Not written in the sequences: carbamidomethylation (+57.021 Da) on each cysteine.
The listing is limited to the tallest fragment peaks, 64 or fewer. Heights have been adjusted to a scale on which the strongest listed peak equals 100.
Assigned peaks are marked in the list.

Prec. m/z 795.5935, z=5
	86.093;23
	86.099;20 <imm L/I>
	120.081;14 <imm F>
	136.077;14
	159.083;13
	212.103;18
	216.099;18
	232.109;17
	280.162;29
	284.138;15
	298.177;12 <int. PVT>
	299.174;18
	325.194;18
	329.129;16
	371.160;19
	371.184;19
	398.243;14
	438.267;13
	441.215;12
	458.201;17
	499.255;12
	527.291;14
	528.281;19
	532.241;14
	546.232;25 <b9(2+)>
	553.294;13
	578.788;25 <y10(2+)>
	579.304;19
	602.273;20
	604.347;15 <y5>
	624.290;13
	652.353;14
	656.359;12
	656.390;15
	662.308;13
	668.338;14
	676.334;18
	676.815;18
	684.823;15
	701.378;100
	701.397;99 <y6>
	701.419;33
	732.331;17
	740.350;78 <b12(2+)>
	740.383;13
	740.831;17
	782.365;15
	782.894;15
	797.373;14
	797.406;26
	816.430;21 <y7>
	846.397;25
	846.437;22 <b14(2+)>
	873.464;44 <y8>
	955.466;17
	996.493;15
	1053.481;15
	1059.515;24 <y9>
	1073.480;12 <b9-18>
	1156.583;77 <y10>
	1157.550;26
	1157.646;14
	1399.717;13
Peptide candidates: {"LLDHCNSNHLFQIVPVTCPICVSLPWGDPSQITR": "60%"}
Measured neutral mass: 3972.931 Da

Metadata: Derived from Homo sapiens. Experimental condition: material: induced pluripotent stem cells; strain: 32R1-P32. Proteins were cut into peptides with trypsin. The instrument used was TripleTOF 5600.